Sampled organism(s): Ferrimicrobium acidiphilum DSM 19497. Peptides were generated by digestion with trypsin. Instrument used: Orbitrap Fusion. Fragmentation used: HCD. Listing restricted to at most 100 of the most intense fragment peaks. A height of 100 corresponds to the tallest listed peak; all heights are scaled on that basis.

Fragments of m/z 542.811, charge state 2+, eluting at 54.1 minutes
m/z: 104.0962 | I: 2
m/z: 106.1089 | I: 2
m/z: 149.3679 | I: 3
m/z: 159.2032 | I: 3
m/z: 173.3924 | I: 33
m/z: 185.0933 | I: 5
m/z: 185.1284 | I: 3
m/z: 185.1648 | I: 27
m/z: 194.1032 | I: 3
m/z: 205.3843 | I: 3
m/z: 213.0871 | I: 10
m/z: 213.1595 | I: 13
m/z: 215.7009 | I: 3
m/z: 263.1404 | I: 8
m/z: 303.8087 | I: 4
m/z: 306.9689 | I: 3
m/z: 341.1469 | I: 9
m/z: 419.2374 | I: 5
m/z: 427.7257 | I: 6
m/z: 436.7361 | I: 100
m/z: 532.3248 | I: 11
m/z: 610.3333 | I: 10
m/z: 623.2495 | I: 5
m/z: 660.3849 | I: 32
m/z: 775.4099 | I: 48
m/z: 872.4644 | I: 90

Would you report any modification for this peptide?
Negative.

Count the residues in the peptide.
9 residues.

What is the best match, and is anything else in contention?
LVPDQIRPF, 0.99

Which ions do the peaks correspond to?
185.09 is internal PD-CO | 185.16 is a2 | 213.09 is internal PD | 213.16 is b2 | 263.14 is y2 | 341.15 is internal PDQ | 419.24 is y3 | 427.73 is y7-H2O^2 | 436.74 is y7^2 | 532.32 is y4 | 610.33 is internal PDQIR | 660.38 is y5 | 775.41 is y6 | 872.46 is y7

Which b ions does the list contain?
b2.